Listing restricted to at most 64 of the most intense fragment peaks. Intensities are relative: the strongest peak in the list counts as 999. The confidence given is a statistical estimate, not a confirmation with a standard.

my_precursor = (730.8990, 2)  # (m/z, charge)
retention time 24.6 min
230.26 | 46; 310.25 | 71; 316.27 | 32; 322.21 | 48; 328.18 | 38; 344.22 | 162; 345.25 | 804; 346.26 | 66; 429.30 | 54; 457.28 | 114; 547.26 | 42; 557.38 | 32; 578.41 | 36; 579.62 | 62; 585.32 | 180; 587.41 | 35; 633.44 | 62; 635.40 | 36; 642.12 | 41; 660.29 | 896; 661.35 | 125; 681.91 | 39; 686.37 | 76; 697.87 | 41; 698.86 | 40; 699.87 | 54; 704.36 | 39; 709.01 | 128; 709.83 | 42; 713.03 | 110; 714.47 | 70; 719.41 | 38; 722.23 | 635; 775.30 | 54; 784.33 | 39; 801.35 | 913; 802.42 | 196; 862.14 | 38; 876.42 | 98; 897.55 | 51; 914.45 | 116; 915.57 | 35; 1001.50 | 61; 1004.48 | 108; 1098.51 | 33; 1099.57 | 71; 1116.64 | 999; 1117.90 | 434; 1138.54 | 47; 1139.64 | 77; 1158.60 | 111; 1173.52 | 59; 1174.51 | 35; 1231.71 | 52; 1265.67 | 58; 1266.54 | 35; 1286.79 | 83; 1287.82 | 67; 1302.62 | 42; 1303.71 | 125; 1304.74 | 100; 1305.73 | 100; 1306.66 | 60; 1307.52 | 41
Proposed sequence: [TMT6plex]-NLQTDLSDGLR
Estimated confidence: 99%
Could also be: nothing close
Mods: a TMT 6/10/11-plex tag on the N-terminus; Molecular formula: C58[13C]4H106N17[15N]O22; Calculated monoisotopic mass: 1459.7834 Da; Error: +0.1 ppm; Share of listed intensity explained: 71%; Backbone bonds with an ion: 10 of 10; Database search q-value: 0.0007; Observed mass: 1459.783 Da; Peptide ends: one end was not made by the enzyme
Matched peaks: 316.27 a1 | 328.18 y3-NH3 | 344.22 b1 | 345.25 y3 | 429.30 a2 | 457.28 b2 | 547.26 y5 | 557.38 a3 | 585.32 b3 | 660.29 y6 | 661.35 y6 isotope | 686.37 b4 | 722.23 p-H2O 2+ | 775.30 y7 | 784.33 b5-NH3 | 801.35 b5 | 802.42 b5 isotope | 876.42 y8 | 897.55 b6-NH3 | 914.45 b6 | 915.57 b6 isotope | 1001.50 b7 | 1004.48 y9 | 1098.51 b8-H2O | 1116.64 b8 | 1173.52 b9 | 1174.51 b9 isotope | 1286.79 b10 | 1287.82 b10 isotope

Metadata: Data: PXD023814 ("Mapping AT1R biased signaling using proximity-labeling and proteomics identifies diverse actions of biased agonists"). Source organism: Homo sapiens. Doxycycline-induced AT1R-APEX cells, biotin-phenol/H2O2 labeling, TCA precipitation, streptavidin enrichment, LysC/trypsin on-bead digestion, SL-TMT labeling and pooling, Sep-Pak C18; Orbitrap Fusion / Fusion Lumos LC-MS/MS. Sample details: material: cells (streptavidin-enriched proximity-labeled proteins); genotype: doxycycline-inducible AT1R-APEX overexpression; extract: biotin-streptavidin enrichment; method: TMT multiplexed labeling, Orbitrap. Digestion was done with trypsin. The experiment used CID for fragmentation. Low-resolution MS/MS; allow 0.5 m/z on fragment masses.